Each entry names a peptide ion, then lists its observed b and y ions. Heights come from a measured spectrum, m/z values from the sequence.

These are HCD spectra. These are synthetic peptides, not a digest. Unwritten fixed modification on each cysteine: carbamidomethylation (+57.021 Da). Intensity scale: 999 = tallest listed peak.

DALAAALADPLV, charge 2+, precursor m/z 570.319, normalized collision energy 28
118.086	266	y1
187.071	292	b2
231.170	81	y2
300.155	692	b3
328.223	999	y3
371.193	505	b4
442.230	460	b5
443.250	328	y4
513.267	640	b6
626.351	397	b7
627.371	205	y6
697.388	169	b8
698.408	163	y7
769.445	90	y8
812.415	273	b9
840.483	73	y9
909.468	146	b10

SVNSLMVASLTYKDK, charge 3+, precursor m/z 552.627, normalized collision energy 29
147.113	346	y1
187.108	333	b2
277.153	42	y4++
390.235	56	y3
463.253	71	y8++
512.787	101	y9++
553.298	880	y4
578.308	146	y10++
634.850	175	y11++
654.346	143	y5
678.366	269	y12++
697.871	87	b13++
735.387	999	y13++
755.385	117	b14++
767.430	85	y6
854.462	210	y7
925.499	378	y8
1024.567	273	y9
1155.608	168	y10

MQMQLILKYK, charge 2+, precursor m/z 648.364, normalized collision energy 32
147.113	999	y1
260.106	562	b2
310.176	416	y2
438.271	189	y3
551.355	203	y4
664.439	160	y5
777.523	214	y6
905.582	126	y7
1036.622	298	y8

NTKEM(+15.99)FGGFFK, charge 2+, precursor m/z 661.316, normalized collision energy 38
147.113	999	y1
216.098	305	b2
294.181	944	y2
441.250	216	y3
473.235	182	b4
498.271	205	y4
553.771	243	y9++
555.293	539	y5
604.294	133	y10++
702.361	519	y6
767.339	47	b6
849.396	277	y7
881.382	74	b8
978.439	427	y8
1106.534	128	y9